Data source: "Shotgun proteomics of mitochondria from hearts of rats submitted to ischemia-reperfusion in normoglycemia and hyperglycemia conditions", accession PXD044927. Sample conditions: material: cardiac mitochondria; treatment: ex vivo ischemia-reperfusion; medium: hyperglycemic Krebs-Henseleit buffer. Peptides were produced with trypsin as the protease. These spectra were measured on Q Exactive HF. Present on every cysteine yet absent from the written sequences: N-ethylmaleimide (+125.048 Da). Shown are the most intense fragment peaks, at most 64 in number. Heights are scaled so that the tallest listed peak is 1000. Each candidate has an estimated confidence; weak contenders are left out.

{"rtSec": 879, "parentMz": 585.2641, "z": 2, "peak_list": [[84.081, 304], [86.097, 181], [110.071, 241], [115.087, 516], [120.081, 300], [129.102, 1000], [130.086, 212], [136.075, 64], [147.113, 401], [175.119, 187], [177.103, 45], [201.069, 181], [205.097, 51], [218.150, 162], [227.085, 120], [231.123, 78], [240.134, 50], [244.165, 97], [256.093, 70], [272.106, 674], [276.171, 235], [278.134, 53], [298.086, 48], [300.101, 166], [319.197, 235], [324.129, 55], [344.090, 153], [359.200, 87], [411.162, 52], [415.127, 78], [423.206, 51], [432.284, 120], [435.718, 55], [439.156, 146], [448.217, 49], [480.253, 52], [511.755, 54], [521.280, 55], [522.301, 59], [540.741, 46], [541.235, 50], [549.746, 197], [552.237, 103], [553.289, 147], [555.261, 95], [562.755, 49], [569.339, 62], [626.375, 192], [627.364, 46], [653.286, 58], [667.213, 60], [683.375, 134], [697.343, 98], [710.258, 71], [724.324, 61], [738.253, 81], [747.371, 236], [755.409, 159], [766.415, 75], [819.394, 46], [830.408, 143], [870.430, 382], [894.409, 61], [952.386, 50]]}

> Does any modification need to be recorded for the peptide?
Negative.

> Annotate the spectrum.
147.113: y1 +K, 218.150: y2 +A, 319.197: y3 +T, 432.284: y4 +I, 569.339: y5 +H, 755.409: y7 +EG, 870.430: y8 +D, 435.718: y8++, 549.746: y9++ +C, 300.101: b2 +AC, 415.127: b3 +D, 738.253: b6 +EGH, 952.386: b8 +IT, 129.102: y1-H2O, 130.086: y1-NH3, 276.171: y5-H2O++, 540.741: y9-H2O++, 541.235: y9-NH3++, 272.106: a2, 710.258: a6, 324.129: EGH internal, 344.090: CD internal, 439.156: DEGH internal, 84.081: imm K-NH3, 86.097: imm L/I, 110.071: imm H

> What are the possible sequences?
#1 ACDEGHITAK (0.99)

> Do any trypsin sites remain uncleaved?
Missed cleavages: none.

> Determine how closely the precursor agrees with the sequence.
Against the calculated m/z of 585.2664, the error is -4.0 ppm.

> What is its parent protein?
Isovaleryl-CoA dehydrogenase, mitochondrial (Ivd, P12007), residues 347 to 356.

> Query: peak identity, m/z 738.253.
The peak at m/z 738.253 is assigned to b6, which represents the first 6 residues (ACDEGH), charge 1+.